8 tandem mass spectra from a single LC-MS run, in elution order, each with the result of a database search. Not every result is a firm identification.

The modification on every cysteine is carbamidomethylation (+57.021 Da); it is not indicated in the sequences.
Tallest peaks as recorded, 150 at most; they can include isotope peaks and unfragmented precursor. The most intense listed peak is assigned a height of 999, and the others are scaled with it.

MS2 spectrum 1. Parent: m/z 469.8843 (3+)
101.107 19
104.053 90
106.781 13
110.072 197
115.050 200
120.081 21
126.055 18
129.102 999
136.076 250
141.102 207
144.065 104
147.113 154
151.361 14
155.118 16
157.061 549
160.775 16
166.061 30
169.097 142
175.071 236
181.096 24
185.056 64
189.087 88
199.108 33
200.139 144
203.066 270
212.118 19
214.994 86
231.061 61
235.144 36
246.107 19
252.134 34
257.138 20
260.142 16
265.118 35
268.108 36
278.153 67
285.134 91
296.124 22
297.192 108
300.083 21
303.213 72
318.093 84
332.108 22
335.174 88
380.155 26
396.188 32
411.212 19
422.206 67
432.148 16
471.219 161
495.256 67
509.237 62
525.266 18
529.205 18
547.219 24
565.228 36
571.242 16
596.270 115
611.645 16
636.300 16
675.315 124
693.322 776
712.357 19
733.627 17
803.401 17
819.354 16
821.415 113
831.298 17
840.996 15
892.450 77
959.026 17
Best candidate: SDDTPAKPSSSGMK
Chance of being right: 0.99
Elemental formula: C56H94N16O24S
Mass error: -2.6 ppm
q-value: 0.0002
Marked peaks: 101.107 is imm. K, 104.053 is imm. M, 129.102 is y1-H2O, 147.113 is y1, 175.071 is a2, 185.056 is b2-H2O, 203.066 is b2, 260.142 is y2-H2O, 278.153 is y2, 297.192 is internal PAK, 300.083 is b3-H2O, 318.093 is b3, 332.108 is internal DDT, 335.174 is y3, 411.212 is y8++, 422.206 is y4, 495.256 is y10++, 509.237 is y5, 547.219 is internal PSSSGM, 596.270 is y6, 675.315 is y7-H2O, 693.322 is y7, 803.401 is y8-H2O, 821.415 is y8, 892.450 is y9

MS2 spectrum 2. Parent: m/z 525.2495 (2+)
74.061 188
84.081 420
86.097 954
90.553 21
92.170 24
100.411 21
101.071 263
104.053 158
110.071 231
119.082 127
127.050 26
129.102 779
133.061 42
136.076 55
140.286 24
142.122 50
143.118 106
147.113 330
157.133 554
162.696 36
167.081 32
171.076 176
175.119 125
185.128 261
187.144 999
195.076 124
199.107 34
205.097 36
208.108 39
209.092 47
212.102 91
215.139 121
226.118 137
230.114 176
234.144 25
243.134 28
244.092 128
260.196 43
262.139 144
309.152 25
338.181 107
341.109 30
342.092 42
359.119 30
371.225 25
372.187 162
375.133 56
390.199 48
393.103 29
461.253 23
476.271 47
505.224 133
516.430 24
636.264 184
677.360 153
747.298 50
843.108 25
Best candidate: ALTQMDQDK
Chance of being right: 0.99
Elemental formula: C42H72N12O17S
Mass error: -1.4 ppm
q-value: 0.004
Marked peaks: 74.061 is imm. T, 84.081 is imm. K-NH3, 86.097 is imm. L/I, 101.071 is imm. Q, 104.053 is imm. M, 129.102 is y1-H2O, 147.113 is y1, 157.133 is a2, 185.128 is b2, 262.139 is y2, 359.119 is internal DQD, 372.187 is y3-H2O, 375.133 is internal QMD, 390.199 is y3, 505.224 is y4, 636.264 is y5, 747.298 is y6-NH3

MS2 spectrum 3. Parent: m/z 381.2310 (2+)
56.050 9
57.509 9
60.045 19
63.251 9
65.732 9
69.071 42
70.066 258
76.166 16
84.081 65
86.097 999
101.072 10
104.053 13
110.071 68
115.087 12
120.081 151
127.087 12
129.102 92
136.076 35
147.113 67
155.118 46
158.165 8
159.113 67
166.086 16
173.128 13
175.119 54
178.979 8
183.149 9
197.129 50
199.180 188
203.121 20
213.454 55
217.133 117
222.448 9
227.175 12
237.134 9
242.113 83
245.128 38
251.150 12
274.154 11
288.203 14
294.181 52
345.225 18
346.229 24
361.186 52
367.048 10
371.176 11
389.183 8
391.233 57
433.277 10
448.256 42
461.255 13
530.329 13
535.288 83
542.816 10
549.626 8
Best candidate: LISGPFK
Chance of being right: 0.70
Marked peaks: 60.045 is imm. S, 70.066 is imm. P, 84.081 is imm. K-NH3, 86.097 is imm. L/I, 120.081 is imm. F, 129.102 is y1-H2O, 147.113 is y1, 199.180 is a2, 217.133 is internal PF-CO, 227.175 is b2, 242.113 is internal SGP, 245.128 is internal PF, 294.181 is y2, 389.183 is internal SGPF, 391.233 is y3, 448.256 is y4, 535.288 is y5

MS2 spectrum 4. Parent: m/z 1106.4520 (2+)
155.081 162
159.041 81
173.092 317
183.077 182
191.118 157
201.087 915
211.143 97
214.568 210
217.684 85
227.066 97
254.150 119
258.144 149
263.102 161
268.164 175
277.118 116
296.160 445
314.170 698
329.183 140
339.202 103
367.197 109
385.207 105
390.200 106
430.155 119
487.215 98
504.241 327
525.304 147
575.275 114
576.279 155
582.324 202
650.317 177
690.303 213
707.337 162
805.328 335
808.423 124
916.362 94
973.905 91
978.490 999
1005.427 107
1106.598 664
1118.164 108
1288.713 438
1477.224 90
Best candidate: EALAFDNDESDAQDDANNEK selected as M+1
Chance of being right: 0.90
Elemental formula: C88H131N25O42
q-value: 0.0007
Marked peaks: 173.092 is a2, 183.077 is b2-H2O, 201.087 is b2, 258.144 is y2-H2O, 263.102 is internal FD, 296.160 is b3-H2O, 314.170 is b3, 367.197 is b4-H2O, 385.207 is b4, 390.200 is y3, 430.155 is internal DAQD, 487.215 is y4-NH3, 504.241 is y4, 575.275 is y5, 576.279 is y5 13C, 690.303 is y6, 805.328 is y7, 916.362 is y8-NH3, 1005.427 is b9

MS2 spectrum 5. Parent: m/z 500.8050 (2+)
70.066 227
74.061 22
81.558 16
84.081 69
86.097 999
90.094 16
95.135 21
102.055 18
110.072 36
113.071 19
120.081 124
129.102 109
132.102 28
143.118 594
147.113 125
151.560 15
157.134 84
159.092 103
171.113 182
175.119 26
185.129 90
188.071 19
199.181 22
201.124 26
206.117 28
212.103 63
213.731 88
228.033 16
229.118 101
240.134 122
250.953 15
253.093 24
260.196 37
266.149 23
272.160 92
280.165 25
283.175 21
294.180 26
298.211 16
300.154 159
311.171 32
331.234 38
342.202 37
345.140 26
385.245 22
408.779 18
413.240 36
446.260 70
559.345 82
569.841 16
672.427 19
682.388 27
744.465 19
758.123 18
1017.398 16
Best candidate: GLSAIIDALK
Chance of being right: 0.99
Elemental formula: C45H81N11O14
Mass error: -1.0 ppm
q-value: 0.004
Marked peaks: 84.081 is imm. K-NH3, 86.097 is imm. L/I, 129.102 is y1-H2O, 143.118 is a2, 147.113 is y1, 157.134 is internal AI-CO, 171.113 is b2, 185.129 is internal AI, 201.124 is internal LS, 229.118 is internal ID, 240.134 is b3-H2O, 260.196 is y2, 272.160 is internal LSA, 298.211 is internal AII, 300.154 is internal IDA, 311.171 is b4-H2O, 331.234 is y3, 342.202 is internal IID, 385.245 is internal LSAI, 413.240 is internal AIID, 446.260 is y4, 559.345 is y5, 672.427 is y6

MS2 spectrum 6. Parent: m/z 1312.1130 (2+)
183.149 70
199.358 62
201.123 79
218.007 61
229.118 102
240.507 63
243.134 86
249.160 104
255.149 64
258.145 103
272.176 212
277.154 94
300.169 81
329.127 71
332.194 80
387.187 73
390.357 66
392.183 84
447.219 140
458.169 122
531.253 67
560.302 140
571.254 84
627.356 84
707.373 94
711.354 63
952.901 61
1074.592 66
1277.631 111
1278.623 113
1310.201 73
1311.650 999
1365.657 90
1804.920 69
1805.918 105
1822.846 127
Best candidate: YLDTTSSMTGSLSPCAELFIDGQK selected as M+2
Chance of being right: 0.90
Elemental formula: C112H177N27O41S2
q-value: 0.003
Marked peaks: 249.160 is a2, 258.145 is y2-NH3, 277.154 is b2, 329.127 is internal PCA, 332.194 is y3, 392.183 is b3, 447.219 is y4, 458.169 is internal PCAE, 560.302 is y5, 571.254 is internal PCAEL, 707.373 is y6, 1277.631 is y11, 1278.623 is y11 13C

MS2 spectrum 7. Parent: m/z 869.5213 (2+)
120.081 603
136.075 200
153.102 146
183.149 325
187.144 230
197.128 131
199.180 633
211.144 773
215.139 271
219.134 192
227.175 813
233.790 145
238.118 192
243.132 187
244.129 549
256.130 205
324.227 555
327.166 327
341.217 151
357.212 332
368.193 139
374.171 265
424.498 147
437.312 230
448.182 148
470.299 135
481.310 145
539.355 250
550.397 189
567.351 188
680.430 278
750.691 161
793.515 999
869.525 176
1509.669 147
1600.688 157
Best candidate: KDPIILIPSAASSILTV
Chance of being right: 0.80
Marked peaks: 219.134 is y2, 238.118 is internal PSA-H2O, 244.129 is b2, 256.130 is internal PSA, 324.227 is internal PII, 327.166 is internal PSAA, 437.312 is internal PIIL, 539.355 is a5, 550.397 is internal PIILI, 567.351 is b5, 680.430 is b6, 793.515 is b7, 869.525 is precursor++

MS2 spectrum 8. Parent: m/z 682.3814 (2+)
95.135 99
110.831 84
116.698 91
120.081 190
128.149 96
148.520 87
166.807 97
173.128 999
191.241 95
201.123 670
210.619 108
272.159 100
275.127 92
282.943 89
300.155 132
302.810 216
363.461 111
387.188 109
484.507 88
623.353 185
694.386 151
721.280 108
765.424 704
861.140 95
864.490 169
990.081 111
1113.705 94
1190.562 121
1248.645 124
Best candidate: SLADLVAASIFTR
Chance of being right: 0.99
Elemental formula: C61H102N16O19
Mass error: -1.8 ppm
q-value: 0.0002
Marked peaks: 120.081 is imm. F, 173.128 is a2, 201.123 is b2, 272.159 is b3, 300.155 is internal LAD, 387.188 is b4, 623.353 is y5, 694.386 is y6, 765.424 is y7, 864.490 is y8

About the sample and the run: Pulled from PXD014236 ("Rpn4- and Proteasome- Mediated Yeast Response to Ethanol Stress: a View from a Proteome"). This sample is of Saccharomyces cerevisiae origin. Conditions of this sample: medium: YPD. Peptides were generated by digestion with trypsin. Which instrument? Q Exactive HF.